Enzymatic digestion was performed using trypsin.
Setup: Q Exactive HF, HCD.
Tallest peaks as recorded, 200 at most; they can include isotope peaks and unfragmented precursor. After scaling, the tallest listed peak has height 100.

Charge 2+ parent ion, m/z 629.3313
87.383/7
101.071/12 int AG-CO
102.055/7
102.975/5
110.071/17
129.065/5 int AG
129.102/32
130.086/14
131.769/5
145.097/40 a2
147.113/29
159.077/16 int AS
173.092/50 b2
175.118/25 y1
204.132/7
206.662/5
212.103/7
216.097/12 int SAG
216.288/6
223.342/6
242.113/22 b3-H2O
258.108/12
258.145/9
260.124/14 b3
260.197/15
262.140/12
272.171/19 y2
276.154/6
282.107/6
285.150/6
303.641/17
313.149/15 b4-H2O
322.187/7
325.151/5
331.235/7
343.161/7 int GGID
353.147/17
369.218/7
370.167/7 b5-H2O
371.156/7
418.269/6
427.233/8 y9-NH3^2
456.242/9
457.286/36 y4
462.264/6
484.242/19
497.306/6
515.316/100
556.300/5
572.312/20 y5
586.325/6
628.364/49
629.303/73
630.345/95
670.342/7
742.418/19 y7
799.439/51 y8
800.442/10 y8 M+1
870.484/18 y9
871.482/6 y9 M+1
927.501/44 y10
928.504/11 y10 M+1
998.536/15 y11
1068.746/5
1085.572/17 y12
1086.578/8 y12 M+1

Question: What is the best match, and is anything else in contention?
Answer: TASAGAGGIDGKPR - very strong, 99%

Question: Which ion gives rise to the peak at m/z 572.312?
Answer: You are looking at y5 at m/z 572.312, which corresponds to the last 5 residues (DGKPR), charge 1+.

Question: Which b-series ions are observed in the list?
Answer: b2 and b3.

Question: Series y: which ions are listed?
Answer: y1, y2, y4, y5, y7, y8, y9, y10, y11 and y12.